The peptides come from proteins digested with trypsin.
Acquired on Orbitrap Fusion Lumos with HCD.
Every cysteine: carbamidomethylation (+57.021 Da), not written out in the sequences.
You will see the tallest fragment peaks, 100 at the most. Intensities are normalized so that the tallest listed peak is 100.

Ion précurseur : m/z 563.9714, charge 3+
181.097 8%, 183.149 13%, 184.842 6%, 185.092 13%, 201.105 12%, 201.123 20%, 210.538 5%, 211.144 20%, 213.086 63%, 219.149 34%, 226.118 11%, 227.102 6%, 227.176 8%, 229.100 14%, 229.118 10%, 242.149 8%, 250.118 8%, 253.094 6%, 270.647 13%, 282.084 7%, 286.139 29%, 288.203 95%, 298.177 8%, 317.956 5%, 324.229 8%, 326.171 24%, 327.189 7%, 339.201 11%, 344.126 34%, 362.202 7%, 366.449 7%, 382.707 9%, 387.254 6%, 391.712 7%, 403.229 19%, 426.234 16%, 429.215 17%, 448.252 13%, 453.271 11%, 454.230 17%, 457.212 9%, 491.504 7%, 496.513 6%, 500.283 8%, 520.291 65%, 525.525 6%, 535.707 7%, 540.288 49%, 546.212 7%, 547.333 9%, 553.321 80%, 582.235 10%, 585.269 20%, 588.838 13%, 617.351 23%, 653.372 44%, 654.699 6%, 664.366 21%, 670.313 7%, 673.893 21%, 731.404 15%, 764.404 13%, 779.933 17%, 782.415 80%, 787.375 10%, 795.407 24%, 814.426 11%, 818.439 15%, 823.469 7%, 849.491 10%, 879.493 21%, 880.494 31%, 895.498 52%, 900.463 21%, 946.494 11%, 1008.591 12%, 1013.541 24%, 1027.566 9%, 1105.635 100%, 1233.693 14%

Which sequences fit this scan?
MPDIGAPLIEIHDLR
Est. probability: 0.99

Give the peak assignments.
{"183.149": "int PL-CO", "185.092": "int PD-CO", "201.105": "a2", "201.123": "int DI-CO", "211.144": "int PL", "213.086": "int PD", "226.118": "int GAP", "227.176": "int LI", "229.100": "b2", "229.118": "int DI", "242.149": "int IGA", "253.094": "int HD", "270.647": "y4^2", "286.139": "int DIG", "288.203": "y2", "324.229": "int PLI", "326.171": "int PDI", "327.189": "y5^2", "339.201": "int IGAP", "344.126": "b3", "382.707": "y6-H2O^2", "391.712": "y6^2", "403.229": "y3", "429.215": "a4", "448.252": "y7^2", "453.271": "int PLIE", "454.230": "int PDIGA", "457.212": "b4", "520.291": "y14^3", "540.288": "y4", "553.321": "y9^2", "585.269": "b6", "588.838": "y10^2", "617.351": "y11^2", "653.372": "y5", "673.893": "y12^2", "731.404": "y13^2", "764.404": "y6-H2O", "779.933": "y14^2", "782.415": "y6", "795.407": "b8", "895.498": "y7", "1008.591": "y8", "1105.635": "y9", "1233.693": "y11"}